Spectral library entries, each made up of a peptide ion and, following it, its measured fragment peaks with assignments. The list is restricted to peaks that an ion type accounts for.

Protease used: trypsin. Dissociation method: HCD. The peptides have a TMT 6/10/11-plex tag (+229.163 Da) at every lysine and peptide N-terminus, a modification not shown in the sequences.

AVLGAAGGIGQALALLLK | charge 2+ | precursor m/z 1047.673
230.170	100	intact tag
257.123	11	internal GQA
273.211	31	a1
299.170	6	internal IGQ
301.206	97	b1
372.281	35	a2
376.275	67	y1
400.275	96	b2
485.364	10	a3
489.359	46	y2
513.359	51	b3
570.381	50	b4
602.443	35	y3
613.423	16	a5
641.417	49	b5
712.455	32	b6
715.527	23	y4
769.476	20	b7
786.562	20	y5
826.497	54	b8
899.653	10	y6
911.590	6	a9
939.582	25	b9
970.685	9	y7
996.604	14	b10
1124.663	16	b11
1155.764	15	y9
1195.698	16	b12
1308.789	10	b13
1379.828	7	b14
1382.895	5	y12
Conf.: strong